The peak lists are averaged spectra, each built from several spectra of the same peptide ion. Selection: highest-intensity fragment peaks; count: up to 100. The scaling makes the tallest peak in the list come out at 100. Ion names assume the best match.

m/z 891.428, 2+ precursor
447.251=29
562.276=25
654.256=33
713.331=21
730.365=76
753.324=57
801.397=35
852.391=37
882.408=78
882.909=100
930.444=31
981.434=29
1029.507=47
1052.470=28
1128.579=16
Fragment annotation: 447.251 is y4 | 562.276 is y5 | 654.256 is b5 | 713.331 is y13^2 | 730.365 is y7 | 753.324 is b6 | 801.397 is y8 | 852.391 is b7 | 882.408 is prec-H2O^2 | 882.909 is prec-NH3^2 | 930.444 is y9 | 981.434 is b8 | 1029.507 is y10 | 1052.470 is b9 | 1128.579 is y11
First choice: ENIC[+57.0215]HVVEAPADVSNK (confidence 99%)
PTMs: carbamidomethylation on C4; Calculated monoisotopic mass: 1780.8414 Da; Backbone bonds with an ion: 8 of 15

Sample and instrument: The biological material was derived from Zea mays. Peptide fragmentation: CID.